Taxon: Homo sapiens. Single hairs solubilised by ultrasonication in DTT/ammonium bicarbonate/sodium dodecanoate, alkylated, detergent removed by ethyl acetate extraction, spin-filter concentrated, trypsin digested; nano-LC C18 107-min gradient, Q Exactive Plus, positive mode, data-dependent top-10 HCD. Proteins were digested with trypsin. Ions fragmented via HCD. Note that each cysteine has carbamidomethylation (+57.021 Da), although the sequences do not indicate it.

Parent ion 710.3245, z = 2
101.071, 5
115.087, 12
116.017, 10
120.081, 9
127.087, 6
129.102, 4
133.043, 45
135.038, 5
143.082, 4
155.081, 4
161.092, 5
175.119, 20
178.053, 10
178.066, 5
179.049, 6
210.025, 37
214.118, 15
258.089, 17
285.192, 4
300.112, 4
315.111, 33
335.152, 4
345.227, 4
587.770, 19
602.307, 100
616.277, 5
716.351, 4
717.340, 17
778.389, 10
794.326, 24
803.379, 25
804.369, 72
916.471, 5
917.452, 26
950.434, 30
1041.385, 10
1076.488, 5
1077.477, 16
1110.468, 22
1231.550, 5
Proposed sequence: STGPCISN(+0.98)PCGLR 98%
Mass error: +4.4 ppm
Cleavages seen: 9 of 12
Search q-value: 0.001
Source protein: Keratin, type I cuticular Ha3-I (KRT33A, O76009)
Precursor neutral mass: 1418.634 Da
Order not fixed by the main ion series: S1-T2, P9-C10, G11-L12
Peak annotations:
101.071, 5 "unassigned"
115.087, 12 "unassigned"
116.017, 10 "unassigned"
120.081, 9 "unassigned"
127.087, 6 "internal GP-CO"
129.102, 4 "unassigned"
133.043, 45 "immonium C(cam)"
135.038, 5 "unassigned"
143.082, 4 "unassigned"
155.081, 4 "internal GP"
161.092, 5 "a2"
175.119, 20 "y1"
178.053, 10 "unassigned"
178.066, 5 "unassigned"
179.049, 6 "unassigned"
210.025, 37 "unassigned"
214.118, 15 "unassigned"
258.089, 17 "internal PC"
285.192, 4 "unassigned"
300.112, 4 "unassigned"
315.111, 33 "internal GPC"
335.152, 4 "unassigned"
345.227, 4 "y3"
587.770, 19 "y10²⁺"
602.307, 100 "y5"
616.277, 5 "b6"
716.351, 4 "unassigned"
717.340, 17 "y6"
778.389, 10 "unassigned"
794.326, 24 "unassigned"
803.379, 25 "unassigned"
804.369, 72 "y7"
916.471, 5 "unassigned"
917.452, 26 "y8"
950.434, 30 "unassigned"
1041.385, 10 "unassigned"
1076.488, 5 "unassigned"
1077.477, 16 "y9"
1110.468, 22 "unassigned"
1231.550, 5 "y11"